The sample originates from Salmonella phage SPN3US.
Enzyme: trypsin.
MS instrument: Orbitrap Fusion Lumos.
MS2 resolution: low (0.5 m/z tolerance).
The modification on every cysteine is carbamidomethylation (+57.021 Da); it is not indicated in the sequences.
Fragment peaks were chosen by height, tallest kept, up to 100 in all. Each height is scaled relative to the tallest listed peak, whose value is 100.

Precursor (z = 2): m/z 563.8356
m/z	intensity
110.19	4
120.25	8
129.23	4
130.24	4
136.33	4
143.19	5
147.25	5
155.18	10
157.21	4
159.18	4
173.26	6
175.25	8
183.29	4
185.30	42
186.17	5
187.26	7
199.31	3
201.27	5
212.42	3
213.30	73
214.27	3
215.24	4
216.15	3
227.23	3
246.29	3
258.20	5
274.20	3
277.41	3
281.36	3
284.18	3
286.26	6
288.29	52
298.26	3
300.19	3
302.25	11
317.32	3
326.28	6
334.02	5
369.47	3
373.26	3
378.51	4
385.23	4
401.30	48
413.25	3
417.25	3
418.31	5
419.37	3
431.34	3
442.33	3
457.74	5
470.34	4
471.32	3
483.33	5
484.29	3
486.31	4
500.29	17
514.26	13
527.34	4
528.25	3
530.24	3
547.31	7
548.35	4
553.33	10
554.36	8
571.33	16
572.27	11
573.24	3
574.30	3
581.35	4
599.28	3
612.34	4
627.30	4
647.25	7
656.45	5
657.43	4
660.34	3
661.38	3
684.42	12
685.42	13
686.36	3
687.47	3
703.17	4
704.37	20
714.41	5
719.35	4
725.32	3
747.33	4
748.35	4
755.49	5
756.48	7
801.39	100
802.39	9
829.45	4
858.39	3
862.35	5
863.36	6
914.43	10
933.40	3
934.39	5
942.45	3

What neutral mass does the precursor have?
It is 1125.657 Da, since (m/z − 1.00728) × 2 gives that value.

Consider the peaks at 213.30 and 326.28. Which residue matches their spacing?
Gap: 112.98 | Match: leucine or isoleucine (L/I) | Residue mass: 113.08

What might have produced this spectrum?
1. VLLPGFPDIR (99%)

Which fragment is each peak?
120.25,Imm-F
175.25,y1
185.30,a2
213.30,b2
288.29,y2
298.26,a3
326.28,b3
385.23,y3-18
401.30,y7(2+)
500.29,y4
514.26,y9(2+)
627.30,b6
647.25,y5
704.37,y6
801.39,y7
802.39,y7 M+1
914.43,y8